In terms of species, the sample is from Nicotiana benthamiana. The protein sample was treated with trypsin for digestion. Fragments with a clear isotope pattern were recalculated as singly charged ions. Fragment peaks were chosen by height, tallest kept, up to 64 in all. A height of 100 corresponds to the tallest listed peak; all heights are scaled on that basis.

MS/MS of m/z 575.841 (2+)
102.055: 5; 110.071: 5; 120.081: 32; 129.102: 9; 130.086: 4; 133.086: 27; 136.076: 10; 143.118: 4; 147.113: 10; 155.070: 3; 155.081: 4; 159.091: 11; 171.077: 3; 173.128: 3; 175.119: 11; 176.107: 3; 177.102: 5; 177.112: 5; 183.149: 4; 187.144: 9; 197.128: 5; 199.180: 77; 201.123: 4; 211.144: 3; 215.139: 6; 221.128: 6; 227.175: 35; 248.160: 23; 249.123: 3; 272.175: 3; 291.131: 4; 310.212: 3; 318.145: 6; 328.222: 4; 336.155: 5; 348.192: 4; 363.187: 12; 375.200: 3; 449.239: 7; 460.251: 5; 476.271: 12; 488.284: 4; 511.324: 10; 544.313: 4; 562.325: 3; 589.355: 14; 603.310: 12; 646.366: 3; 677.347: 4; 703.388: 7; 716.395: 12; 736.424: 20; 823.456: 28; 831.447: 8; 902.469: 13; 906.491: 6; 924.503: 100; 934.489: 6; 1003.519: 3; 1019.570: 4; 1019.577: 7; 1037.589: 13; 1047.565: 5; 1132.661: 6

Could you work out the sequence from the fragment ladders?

With m/z 575.841 and charge 2+, the precursor has a neutral mass of 1149.667 Da.

For the y series, read from the C-terminus and start from water plus a proton (19.018):
y1 147.113: +128.095 = K
y2 248.160: +101.047 = T
y3 363.187: +115.027 = D
y4 476.271: +113.084 = L/I
y5 589.355: +113.084 = L/I
y6 736.424: +147.069 = F
y7 823.456: +87.032 = S
y8 924.503: +101.047 = T
y9 1037.589: +113.086 = L/I
From the end of the y ladder to the whole peptide (MH+): 113.09 = L/I

b series, read from the N-terminus, starting from a proton (1.007):
b2 227.175: +226.168 = maybe L/I + L/I
b3 328.222: +101.047 = T
b5 562.325: +234.103 = tentatively A + Y, or F + S, or H + P, order unknown

The match is the peptide LLTSFLLDTK. Its calculated mass is 1149.665 Da. The steps do not tell L from I, so the letters chosen there are not shown by the ladders.

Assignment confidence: 99%
Annotation: imm(F) (120.081) | y1-H2O (129.102) | y1-NH3 (130.086) | y1 (147.113) | int(LT-CO) (187.144) | int(LT-H2O) (197.128) | a2 (199.180) | int(LT) (215.139) | b2 (227.175) | y2 (248.160) | b3-H2O (310.212) | int(TSF-H2O) (318.145) | b3 (328.222) | int(TSF) (336.155) | int(SFL) (348.192) | y3 (363.187) | int(LTSF) (449.239) | y4 (476.271) | b5-H2O (544.313) | b5 (562.325) | y5 (589.355) | y6 (736.424) | y7 (823.456) | y8-H2O (906.491) | y8 (924.503) | y9-H2O (1019.577) | y9 (1037.589)